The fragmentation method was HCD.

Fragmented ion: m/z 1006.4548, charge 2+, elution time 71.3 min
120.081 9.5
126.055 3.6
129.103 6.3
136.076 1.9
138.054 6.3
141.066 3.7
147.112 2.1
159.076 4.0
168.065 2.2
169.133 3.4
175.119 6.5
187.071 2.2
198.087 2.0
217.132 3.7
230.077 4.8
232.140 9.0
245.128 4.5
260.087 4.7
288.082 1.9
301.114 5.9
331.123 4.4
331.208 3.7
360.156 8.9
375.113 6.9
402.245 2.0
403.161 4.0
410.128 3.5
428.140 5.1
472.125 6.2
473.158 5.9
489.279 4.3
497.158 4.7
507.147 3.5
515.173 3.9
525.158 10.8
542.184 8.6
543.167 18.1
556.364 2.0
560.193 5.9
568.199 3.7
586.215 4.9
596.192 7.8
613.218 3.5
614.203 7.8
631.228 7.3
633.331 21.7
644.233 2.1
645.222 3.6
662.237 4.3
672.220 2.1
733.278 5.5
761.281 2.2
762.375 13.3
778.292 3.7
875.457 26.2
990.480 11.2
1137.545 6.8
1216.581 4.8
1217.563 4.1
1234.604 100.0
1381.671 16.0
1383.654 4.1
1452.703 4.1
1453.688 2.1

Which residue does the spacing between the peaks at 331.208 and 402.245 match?
Measured gap 71.037 versus residue mass 71.037: a match to alanine (A).

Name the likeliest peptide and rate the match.
1. ASGDDNAFPFDIEGSSAVGR - 99%

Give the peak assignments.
[(1234.604, "y12+"), (875.457, "y9+"), (633.331, "y7+"), (543.167, "b6-NH3+"), (1381.671, "y13+"), (762.375, "y8+"), (990.480, "y10+"), (120.081, "immonium F"), (232.140, "y2+"), (360.156, "PFD internal"), (542.184, "b6-H2O+"), (614.203, "b7-NH3+"), (631.228, "b7+"), (375.113, "SGDD internal"), (1137.545, "y11+"), (175.119, "y1+"), (560.193, "b6+"), (301.114, "DNA internal"), (428.140, "b5-H2O+"), (230.077, "DN internal"), (1216.581, "y12-H2O+"), (260.087, "SGD internal"), (245.128, "FP internal"), (331.123, "b4+"), (489.279, "y5+"), (1217.563, "y12-NH3+"), (1452.703, "y14+"), (159.076, "b2+"), (778.292, "b8+"), (141.066, "b2-H2O+"), (331.208, "y3+"), (217.132, "FP-CO internal"), (613.218, "b7-H2O+"), (187.071, "EG internal"), (761.281, "b8-NH3+"), (198.087, "b3-H2O+"), (402.245, "y4+"), (288.082, "GDD internal")]

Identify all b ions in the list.
b2, b4, b6, b7 and b8.

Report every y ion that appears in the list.
y1, y2, y3, y4, y5, y7, y8, y9, y10, y11, y12, y13 and y14.

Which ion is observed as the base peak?
The peak at m/z 1234.604 is the ion y12+, which here means the last 12 residues (PFDIEGSSAVGR), charge 1+.

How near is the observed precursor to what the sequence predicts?
Calculated m/z 1006.4532 implies an error of +1.6 ppm.